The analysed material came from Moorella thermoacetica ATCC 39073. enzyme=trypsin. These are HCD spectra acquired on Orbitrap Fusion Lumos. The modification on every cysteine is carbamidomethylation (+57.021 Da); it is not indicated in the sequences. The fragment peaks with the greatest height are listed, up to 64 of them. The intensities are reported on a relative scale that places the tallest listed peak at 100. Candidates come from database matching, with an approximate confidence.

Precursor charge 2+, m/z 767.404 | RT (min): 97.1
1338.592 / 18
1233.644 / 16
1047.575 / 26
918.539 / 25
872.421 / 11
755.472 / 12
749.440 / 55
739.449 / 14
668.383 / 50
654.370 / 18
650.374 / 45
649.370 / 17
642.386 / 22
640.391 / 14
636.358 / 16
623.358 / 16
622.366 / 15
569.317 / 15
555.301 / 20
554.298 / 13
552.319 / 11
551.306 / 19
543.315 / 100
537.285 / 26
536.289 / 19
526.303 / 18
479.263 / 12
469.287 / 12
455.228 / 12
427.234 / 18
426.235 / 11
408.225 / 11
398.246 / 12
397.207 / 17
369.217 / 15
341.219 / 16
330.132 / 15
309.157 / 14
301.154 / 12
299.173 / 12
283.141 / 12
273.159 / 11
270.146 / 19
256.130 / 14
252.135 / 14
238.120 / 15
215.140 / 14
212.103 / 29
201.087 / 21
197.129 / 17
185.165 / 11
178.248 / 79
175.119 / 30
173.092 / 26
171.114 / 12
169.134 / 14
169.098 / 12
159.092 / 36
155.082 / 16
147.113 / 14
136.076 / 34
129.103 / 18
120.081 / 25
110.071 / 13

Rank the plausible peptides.
1) ATGAWEYIVPALN[+0.9840]K - 95%

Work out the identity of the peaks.
129.103 -> y1-H2O, 136.076 -> Imm-Y, 147.113 -> y1, 155.082 -> b2-H2O, 159.092 -> Imm-W, 173.092 -> b2, 212.103 -> b3-H2O, 283.141 -> b4-H2O, 301.154 -> b4, 397.207 -> internal-PALN[+0.9840], 543.315 -> y5, 642.386 -> y6, 755.472 -> y7, 918.539 -> y8, 1047.575 -> y9, 1233.644 -> y10

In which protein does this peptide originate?
Iron-containing alcohol dehydrogenase (Moth_1911, Q2RH78), residues 56 to 69 (other genes whose proteins hold it: 1).

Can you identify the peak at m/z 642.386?
The m/z 642.386 peak is y6, meaning the last 6 residues (VPALNK), charge 1+.

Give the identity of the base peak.
The peak at m/z 543.315 belongs to y5, i.e. the last 5 residues (PALNK), charge 1+.

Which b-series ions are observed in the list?
b2 and b4.